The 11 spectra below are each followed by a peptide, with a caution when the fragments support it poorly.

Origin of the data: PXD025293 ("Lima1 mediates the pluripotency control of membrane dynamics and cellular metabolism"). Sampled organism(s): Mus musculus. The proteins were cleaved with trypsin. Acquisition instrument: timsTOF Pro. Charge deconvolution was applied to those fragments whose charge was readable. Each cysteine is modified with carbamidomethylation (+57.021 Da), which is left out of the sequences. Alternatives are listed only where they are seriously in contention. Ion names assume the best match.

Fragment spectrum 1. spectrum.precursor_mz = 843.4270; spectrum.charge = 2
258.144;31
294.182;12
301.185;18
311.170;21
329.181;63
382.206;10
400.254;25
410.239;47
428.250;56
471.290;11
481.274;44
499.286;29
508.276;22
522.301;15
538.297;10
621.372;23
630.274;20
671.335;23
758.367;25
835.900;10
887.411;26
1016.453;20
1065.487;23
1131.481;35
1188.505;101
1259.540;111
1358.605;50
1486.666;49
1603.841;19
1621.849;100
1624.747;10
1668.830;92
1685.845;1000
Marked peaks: {"y9": 1065.487, "b5": 522.301, "b6 +V": 621.372, "p": 1685.845}
Top candidate: HTLGLVTM[Oxidation]DVELADR, 60%

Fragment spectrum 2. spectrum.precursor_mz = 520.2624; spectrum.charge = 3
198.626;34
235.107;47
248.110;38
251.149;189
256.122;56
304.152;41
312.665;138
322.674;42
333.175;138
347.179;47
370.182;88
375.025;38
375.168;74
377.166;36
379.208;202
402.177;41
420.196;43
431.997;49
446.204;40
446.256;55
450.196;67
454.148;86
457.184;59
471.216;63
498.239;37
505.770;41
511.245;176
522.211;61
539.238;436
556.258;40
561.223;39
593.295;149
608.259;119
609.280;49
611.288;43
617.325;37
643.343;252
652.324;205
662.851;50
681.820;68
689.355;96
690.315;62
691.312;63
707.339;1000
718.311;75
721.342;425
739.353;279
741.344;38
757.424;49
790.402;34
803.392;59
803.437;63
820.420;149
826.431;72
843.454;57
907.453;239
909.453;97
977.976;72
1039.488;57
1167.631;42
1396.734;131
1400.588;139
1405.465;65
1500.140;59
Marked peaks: {"y3 +ADK": 333.175, "y4 +L": 446.256, "y5 +M[Oxidation]": 593.295, "y6 +N": 707.339, "y7 +I": 820.420, "y8 +S": 907.453, "b2 +IH": 251.149, "b3 +Q": 379.208, "b4 +C": 539.238, "b5 +I": 652.324, "b6 +S": 739.353, "b6++": 370.182, "y6-CH4SO": 643.343, "y6-NH3": 690.315, "y7-NH3": 803.392, "y8-CH4SO": 843.454, "b4-NH3": 522.211, "b6-H2O": 721.342, "a4": 511.245, "internal INM[Oxidation]": 375.168, "internal QCI": 402.177, "internal NM[Oxidation]LA": 446.204}
Top candidate: IHQCISINM[Oxidation]LADK, 99%
Mods: oxidation on M9
Chemical formula: C65H111N19O21S2
Monoisotopic mass: 1557.7643 Da
Explained intensity: 63%
From protein: Eukaryotic translation initiation factor 3 subunit E (Eif3e, P60229)
Protein's organism: Mus musculus

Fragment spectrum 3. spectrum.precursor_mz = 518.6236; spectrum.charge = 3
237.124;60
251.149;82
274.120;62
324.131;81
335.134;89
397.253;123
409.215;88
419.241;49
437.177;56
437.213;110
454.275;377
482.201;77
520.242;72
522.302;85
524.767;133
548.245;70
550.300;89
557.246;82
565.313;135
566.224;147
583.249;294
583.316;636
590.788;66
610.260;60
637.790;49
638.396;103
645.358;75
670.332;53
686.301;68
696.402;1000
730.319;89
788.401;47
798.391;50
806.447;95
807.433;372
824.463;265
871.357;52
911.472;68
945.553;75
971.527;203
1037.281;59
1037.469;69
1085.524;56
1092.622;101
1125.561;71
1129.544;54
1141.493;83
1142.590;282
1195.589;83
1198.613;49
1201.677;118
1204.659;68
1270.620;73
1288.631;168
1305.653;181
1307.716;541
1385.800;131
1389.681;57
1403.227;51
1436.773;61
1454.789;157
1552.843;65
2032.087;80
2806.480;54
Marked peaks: {"y3 +HIK": 397.253, "y5 +QI": 638.396, "y8 +GHL": 945.553, "y9 +F": 1092.622, "y11 +SQ": 1307.716, "y12 +F": 1454.789, "y11-H2O++": 645.358, "y12-H2O": 1436.773}
Top candidate: VFSQFGHLQIHIK, 90%
Mods: none
Chemical formula: C74H112N20O17
Monoisotopic mass: 1552.8514 Da
Explained intensity: 15%

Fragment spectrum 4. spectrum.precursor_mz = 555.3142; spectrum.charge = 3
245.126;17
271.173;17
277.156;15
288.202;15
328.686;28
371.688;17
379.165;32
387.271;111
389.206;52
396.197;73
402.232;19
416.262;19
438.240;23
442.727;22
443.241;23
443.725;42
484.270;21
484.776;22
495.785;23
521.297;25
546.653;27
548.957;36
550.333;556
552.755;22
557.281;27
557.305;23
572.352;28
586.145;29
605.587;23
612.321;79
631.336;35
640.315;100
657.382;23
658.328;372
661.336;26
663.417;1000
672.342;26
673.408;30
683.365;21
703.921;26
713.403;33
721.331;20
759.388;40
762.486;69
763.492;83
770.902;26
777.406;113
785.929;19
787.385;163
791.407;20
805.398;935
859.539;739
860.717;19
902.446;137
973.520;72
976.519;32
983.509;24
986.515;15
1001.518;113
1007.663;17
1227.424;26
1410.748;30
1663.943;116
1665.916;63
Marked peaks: {"y2 +IR": 288.202, "y3 +V": 387.271, "y4 +Y": 550.333, "y5 +L": 663.417, "y6 +V": 762.486, "y7 +P": 859.539, "y11++": 703.921, "b5": 658.328, "b6 +F": 805.398, "b7 +P": 902.446, "b8 +V": 1001.518, "y2-NH3": 271.173, "b3-H2O": 396.197, "b5-H2O": 640.315, "b6-H2O": 787.385, "b7-H2O++": 442.727, "b8-H2O": 983.509, "a6": 777.406, "a8": 973.520, "internal PF": 245.126, "internal LY": 277.156}
Top candidate: EQRPFFPVLYVIR, 99%
Mods: none
Chemical formula: C81H122N20O18
Monoisotopic mass: 1662.9246 Da
Explained intensity: 78%
From protein: Protein transport protein Sec24A (Sec24a, Q3U2P1)
Protein's organism: Mus musculus

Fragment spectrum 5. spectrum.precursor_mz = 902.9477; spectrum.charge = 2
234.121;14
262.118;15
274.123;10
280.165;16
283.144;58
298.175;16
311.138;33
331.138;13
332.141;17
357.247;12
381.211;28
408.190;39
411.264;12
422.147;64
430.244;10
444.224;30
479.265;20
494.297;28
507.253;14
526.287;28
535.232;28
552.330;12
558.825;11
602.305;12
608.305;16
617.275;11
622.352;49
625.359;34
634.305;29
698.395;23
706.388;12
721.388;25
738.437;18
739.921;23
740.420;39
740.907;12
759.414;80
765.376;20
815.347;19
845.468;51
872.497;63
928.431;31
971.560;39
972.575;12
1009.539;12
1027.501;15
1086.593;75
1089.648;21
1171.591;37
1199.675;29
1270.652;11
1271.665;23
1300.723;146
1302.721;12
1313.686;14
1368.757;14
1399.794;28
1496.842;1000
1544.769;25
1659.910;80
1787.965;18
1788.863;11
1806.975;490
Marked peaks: {"y3 +IPK": 357.247, "y6 +FGH": 698.395, "y7 +F": 845.468, "y9 +YY": 1171.591, "y10 +V": 1270.652, "b2 +NF": 262.118, "b3 +C": 422.147, "b4 +I": 535.232, "b5 +V": 634.305, "b5-NH3": 617.275, "a2": 234.121}
Top candidate: NFCIVYYFFGHIPK, 90%
Mods: only the fixed ones
Chemical formula: C90H121N19O19S
Monoisotopic mass: 1803.8807 Da
Explained intensity: 9%
From protein: Nucleoporin NDC1 (Ndc1, Q8VCB1)
Protein's organism: Mus musculus

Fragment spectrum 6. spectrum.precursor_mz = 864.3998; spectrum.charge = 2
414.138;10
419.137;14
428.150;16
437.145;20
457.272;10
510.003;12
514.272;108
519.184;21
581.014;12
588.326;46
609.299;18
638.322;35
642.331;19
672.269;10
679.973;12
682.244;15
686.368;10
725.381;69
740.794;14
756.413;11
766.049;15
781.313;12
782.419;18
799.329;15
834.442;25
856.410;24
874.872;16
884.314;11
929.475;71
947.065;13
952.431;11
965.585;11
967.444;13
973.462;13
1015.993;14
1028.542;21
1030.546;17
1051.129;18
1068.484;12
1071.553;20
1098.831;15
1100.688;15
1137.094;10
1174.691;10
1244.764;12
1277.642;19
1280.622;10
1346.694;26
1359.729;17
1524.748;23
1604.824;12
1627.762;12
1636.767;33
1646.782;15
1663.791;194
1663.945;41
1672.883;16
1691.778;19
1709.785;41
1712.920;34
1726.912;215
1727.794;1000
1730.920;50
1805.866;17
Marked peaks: {"y5": 588.326, "y6 +H": 725.381, "y8 +GF": 929.475, "y9 +V": 1028.542, "b8": 799.329, "y4-NH3": 514.272, "b6-H2O": 519.184, "b7-H2O": 682.244, "b8-H2O": 781.313, "p": 1727.794}
Top candidate: M[Oxidation]GSGTSYVGFHGGLWR, 90%
Mods: oxidation on M1
Chemical formula: C77H110N22O22S
Monoisotopic mass: 1726.7886 Da
Explained intensity: 51%
From protein: E3 ubiquitin-protein ligase RNF213 (Rnf213, E9Q555)
Protein's organism: Mus musculus

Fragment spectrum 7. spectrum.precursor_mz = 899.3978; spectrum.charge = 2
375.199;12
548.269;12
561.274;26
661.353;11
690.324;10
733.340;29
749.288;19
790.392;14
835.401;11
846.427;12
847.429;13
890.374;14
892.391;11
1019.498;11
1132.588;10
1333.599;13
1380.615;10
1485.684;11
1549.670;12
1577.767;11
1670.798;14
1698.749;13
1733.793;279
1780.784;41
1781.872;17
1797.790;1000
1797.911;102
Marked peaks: {"y3 +NNK": 375.199, "y4 +W": 561.274, "y5 +E": 690.324, "y10": 1333.599, "y12 +TD": 1549.670, "b6": 749.288, "p": 1797.790}
Top candidate: TFTDHM[Oxidation]LM[Oxidation]VEWNNK, 90%
Mods: oxidation on M6 and oxidation on M8
Chemical formula: C78H116N20O25S2
Monoisotopic mass: 1796.7862 Da
Explained intensity: 63%

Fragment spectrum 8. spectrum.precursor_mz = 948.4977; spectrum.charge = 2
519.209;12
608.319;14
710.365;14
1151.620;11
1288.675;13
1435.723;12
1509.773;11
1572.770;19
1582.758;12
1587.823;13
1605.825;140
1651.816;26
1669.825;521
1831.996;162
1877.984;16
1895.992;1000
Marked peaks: {"y5": 710.365, "y9": 1151.620, "y10 +H": 1288.675, "y11 +M[Oxidation]": 1435.723, "y12 +H": 1572.770, "y13 +P": 1669.825, "b5": 608.319, "y13-CH4SO": 1605.825, "y13-H2O": 1651.816, "p": 1895.992, "internal PHM[Oxidation]H": 519.209}
Top candidate: LIPHM[Oxidation]HSIIQYMLQR, 90%
Mods: oxidation on M5
Chemical formula: C85H138N24O21S2
Monoisotopic mass: 1894.9910 Da
Explained intensity: 89%
From protein: Transportin-2 (Tnpo2, Q99LG2)
Protein's organism: Mus musculus

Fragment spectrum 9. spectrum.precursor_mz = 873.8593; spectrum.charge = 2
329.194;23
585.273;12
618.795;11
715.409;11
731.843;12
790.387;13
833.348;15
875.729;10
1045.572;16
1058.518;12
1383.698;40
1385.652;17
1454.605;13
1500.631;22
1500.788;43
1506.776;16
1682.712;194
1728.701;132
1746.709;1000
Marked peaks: {"y3 +PGR": 329.194, "y7": 790.387, "y12": 1454.605, "p": 1746.709}
Top candidate: EYWM[Oxidation]DSEGEM[Oxidation]KPGR, 60%

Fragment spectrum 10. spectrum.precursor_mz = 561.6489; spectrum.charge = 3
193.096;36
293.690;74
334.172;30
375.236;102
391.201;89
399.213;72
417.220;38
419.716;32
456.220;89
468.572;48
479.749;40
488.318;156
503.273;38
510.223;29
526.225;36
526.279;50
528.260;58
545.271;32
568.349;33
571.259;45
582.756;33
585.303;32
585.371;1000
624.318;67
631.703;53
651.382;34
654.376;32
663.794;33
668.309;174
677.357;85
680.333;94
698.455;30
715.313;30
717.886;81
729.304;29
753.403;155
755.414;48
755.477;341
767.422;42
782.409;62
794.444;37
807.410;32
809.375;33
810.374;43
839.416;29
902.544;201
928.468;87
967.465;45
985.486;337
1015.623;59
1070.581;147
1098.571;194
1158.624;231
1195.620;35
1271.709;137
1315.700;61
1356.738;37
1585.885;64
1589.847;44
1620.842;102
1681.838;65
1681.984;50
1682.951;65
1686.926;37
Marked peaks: {"y3 +ISR": 375.236, "y4 +L": 488.318, "y5 +P": 585.371, "y6 +L": 698.455, "y7 +G": 755.477, "y8 +F": 902.544, "y9 +L": 1015.623, "y14": 1585.885, "b6": 668.309, "b7++ +L": 391.201, "b8 +F": 928.468, "b9 +G": 985.486, "b10 +L": 1098.571, "b11 +P": 1195.620, "y5-NH3": 568.349, "b8-NH3++": 456.220, "b9-H2O": 967.465, "a10": 1070.581}
Top candidate: PGVYHNLFGLPLISR, 90%
Mods: none
Chemical formula: C80H123N21O19
Monoisotopic mass: 1681.9304 Da
Explained intensity: 55%

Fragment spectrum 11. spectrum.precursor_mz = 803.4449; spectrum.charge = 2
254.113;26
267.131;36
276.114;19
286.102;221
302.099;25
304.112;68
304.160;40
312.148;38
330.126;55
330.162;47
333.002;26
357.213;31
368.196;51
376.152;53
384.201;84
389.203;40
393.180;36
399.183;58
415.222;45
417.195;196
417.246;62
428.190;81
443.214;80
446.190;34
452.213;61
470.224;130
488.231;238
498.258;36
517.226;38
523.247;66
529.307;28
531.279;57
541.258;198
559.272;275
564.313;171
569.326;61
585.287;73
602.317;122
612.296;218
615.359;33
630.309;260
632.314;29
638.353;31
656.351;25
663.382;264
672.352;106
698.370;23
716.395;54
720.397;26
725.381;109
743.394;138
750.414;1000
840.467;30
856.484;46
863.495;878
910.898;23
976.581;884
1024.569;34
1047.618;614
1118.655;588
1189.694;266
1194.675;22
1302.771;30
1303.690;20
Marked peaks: {"y2 +ER": 304.160, "y3 +L": 417.246, "y4 +F": 564.313, "y5 +V": 663.382, "y6 +S": 750.414, "y7 +L": 863.495, "y8 +L": 976.581, "y9 +A": 1047.618, "y10 +A": 1118.655, "y11 +A": 1189.694, "y12 +L": 1302.771, "b3 +SSE": 304.112, "b4 +L": 417.195, "b5 +A": 488.231, "b6 +A": 559.272, "b7 +A": 630.309, "b8 +L": 743.394, "b9 +L": 856.484, "b3-H2O": 286.102, "b4-H2O": 399.183, "b5-H2O": 470.224, "b6-H2O": 541.258, "b7-H2O": 612.296, "b8-H2O": 725.381, "b11-H2O": 1024.569, "a3": 276.114, "a4": 389.203, "a6": 531.279, "a7": 602.317}
Top candidate: SSELAAALLSVFLER, 99%
Mods: none
Chemical formula: C72H120N18O23
Monoisotopic mass: 1604.8774 Da
Explained intensity: 83%
From protein: Extended synaptotagmin-1 (Esyt1, Q3U7R1)
Protein's organism: Mus musculus